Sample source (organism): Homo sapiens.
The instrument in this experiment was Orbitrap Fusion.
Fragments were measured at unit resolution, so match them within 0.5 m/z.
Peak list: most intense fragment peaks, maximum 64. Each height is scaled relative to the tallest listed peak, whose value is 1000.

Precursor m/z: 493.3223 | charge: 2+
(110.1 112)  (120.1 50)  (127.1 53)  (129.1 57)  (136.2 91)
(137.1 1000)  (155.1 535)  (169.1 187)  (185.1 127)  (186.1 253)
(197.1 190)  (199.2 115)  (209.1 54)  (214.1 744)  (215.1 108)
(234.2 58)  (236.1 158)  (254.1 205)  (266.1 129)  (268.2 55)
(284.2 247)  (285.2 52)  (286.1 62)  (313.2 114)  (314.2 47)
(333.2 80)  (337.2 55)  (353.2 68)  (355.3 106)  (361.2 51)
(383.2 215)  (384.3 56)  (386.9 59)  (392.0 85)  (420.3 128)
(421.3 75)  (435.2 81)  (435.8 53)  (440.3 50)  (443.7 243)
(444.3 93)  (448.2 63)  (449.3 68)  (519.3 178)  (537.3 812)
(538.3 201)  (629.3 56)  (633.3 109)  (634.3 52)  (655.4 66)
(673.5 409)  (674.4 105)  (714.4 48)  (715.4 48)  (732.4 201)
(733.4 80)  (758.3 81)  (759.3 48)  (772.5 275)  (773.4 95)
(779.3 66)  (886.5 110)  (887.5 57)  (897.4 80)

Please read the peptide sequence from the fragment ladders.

Taking the precursor at m/z 493.3223 with its charge of 2+, we get a neutral mass of 984.630 Da.

y series | from C-terminus | start H2O + H+ (19.018):
y(n) 155.1: +136.1 = an unassigned stretch
y(n) 254.1: +99.0 = V
y(n) 353.2: +99.1 = V
y(n) 440.3: +87.1 = S
y(n) 537.3: +97.0 = P
y(n) 673.5: +136.2 = an unassigned stretch
y(n) 772.5: +99.0 = V
y(n) 886.5: +114.0 = N
Taking the last y ion from MH+ leaves 99.1 = V

b series from the N-terminal end, starting value H+ (1.007):
b2 214.1: +213.1 = tentatively G + R, or N + V, order unknown
b3 313.2: +99.1 = V
b(n) 449.3: +136.1 = an unassigned stretch
b(n) 633.3: +184.0 = tentatively A + L/I, or P + S, order unknown
b(n) 732.4: +99.1 = V
Beyond the last b ion, up to the whole peptide (MH+, less water): 235.2 = an unassigned stretch

The steps fix VNV<136.1>PSVV<136.1>, where a mass stands for residues that they leave open.

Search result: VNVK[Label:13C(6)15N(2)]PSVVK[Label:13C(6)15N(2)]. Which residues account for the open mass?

The gap of 136.1 is K[Label:13C(6)15N(2)], calculated 136.109.
The gap of 136.1 is K[Label:13C(6)15N(2)], calculated 136.109.
Peptide mass: 984.630 Da (calculated).

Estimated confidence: 99%
What each peak is: 155.1 y1; 254.1 y2; 353.2 y3; 440.3 y4; 537.3 y5; 673.5 y6; 337.2 y6²⁺; 772.5 y7; 386.9 y7²⁺; 886.5 y8; 443.7 y8²⁺; 214.1 b2; 313.2 b3; 449.3 b4; 633.3 b6; 732.4 b7; 137.1 y1-H2O; 236.1 y2-H2O; 519.3 y5-H2O; 655.4 y6-H2O; 197.1 b2-NH3; 714.4 b7-H2O; 715.4 b7-NH3; 186.1 a2; 538.3 y5 isotope; 634.3 b6 isotope; 674.4 y6 isotope; 733.4 b7 isotope; 773.4 y7 isotope; 887.5 y8 isotope